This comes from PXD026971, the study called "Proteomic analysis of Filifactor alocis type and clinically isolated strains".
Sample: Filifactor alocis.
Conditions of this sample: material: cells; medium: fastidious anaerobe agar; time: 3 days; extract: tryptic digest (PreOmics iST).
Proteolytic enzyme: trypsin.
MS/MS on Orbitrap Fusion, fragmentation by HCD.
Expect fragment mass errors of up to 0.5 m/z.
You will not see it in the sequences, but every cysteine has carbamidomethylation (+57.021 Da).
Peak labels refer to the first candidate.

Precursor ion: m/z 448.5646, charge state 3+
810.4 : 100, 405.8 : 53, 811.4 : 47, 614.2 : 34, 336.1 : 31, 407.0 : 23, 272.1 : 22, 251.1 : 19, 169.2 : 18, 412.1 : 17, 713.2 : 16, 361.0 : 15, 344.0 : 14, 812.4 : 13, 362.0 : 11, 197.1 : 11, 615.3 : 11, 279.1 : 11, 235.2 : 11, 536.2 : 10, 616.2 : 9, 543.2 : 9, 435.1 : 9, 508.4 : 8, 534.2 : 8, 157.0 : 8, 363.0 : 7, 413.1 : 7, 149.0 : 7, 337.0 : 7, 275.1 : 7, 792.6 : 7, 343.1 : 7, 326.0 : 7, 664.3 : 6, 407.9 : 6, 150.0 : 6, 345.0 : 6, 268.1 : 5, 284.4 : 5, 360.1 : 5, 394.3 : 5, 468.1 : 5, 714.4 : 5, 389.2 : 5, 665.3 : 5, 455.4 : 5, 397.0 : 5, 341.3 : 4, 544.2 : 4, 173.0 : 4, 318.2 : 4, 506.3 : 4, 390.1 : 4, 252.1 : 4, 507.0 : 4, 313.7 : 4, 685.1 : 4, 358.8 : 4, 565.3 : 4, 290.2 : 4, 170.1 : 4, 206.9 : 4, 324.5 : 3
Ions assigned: {"y3": 275.1, "y4": 412.1, "y5": 543.2, "y6": 614.2, "y7": 713.2, "y8": 810.4, "y8(2+)": 405.8, "y9(2+)": 455.4, "b2": 157.0, "b3": 272.1, "b4": 435.1, "b5": 534.2, "y6+i": 615.3, "y7+i": 714.4, "y8+i": 811.4}
Sequence: VGDYVPVAMHGAK - 99%
Cleavages seen: 9 of 12 | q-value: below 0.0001 | Taxon: Filifactor alocis | Observed mass: 1342.672 Da